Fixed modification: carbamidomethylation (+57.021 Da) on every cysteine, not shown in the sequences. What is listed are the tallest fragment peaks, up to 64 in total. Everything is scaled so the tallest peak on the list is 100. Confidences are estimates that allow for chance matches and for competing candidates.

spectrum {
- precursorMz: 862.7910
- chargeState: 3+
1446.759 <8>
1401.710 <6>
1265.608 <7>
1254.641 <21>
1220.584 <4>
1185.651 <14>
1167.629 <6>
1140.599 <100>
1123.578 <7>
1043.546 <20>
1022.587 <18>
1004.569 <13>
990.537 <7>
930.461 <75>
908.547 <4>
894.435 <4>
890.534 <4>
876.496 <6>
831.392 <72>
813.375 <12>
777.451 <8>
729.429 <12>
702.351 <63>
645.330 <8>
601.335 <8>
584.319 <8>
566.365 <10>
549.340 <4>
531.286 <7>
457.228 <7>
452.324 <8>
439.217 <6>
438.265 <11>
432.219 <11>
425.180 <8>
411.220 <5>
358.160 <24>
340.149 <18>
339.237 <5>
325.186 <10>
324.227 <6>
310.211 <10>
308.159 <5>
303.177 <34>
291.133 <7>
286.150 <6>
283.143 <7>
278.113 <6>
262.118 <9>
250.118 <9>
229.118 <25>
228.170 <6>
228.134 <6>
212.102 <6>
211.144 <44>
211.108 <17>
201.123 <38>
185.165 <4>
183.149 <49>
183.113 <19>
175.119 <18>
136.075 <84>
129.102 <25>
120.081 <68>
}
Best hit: EVEVKPILNYFNPLVEGNVEQR
Assignment confidence: near certain, 99%
Mods: none
Error: +0.9 ppm
Explained intensity: 88%
Bond coverage: 17 of 21
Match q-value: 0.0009
Order not fixed by the main ion series: E1-V2, K5-L8
Peak identities: y1 175.119, y2 303.177, y3 432.219, y4 531.286, y5 645.330, y6 702.351, y7 831.392, y8 930.461, y9 1043.546, y10 1140.599, y11 1254.641, y12 1401.710, b2 229.118, b3 358.160, b4 457.228, b8 908.547, b9 1022.587, b10 1185.651, b12 1446.759, y2-NH3 286.150, y7-H2O 813.375, y10-NH3 1123.578, b2-H2O 211.108, b3-H2O 340.149, b4-H2O 439.217, b7-H2O 777.451, b8-H2O 890.534, b9-H2O 1004.569, b10-H2O 1167.629, b10-H2O²⁺ 584.319, a2 201.123, int. PI-CO 183.149, int. PI 211.144, int. NP 212.102, int. LN 228.134, int. VK 228.170, int. NY-CO 250.118, int. FN 262.118, int. NY 278.113, int. PLV 310.211, int. PIL 324.227, int. NPL 325.186, int. KPI 339.237, int. NYF 425.180, int. KPIL 452.324, int. PILNY 601.335, immonium F 120.081, immonium Y 136.075

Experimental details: Species in the dataset: Spodoptera frugiperda and Trichoplusia ni. Sample details: strain: Sf21; material: cells; extract: tryptic peptides, high pH reversed-phase prefractionated; method: MaxQuant Andromeda peak list, HCD FTMS. Protein digestion was performed with trypsin. Peaks come from MaxQuant's processed lists, in which most multiply charged fragments are given as 1+.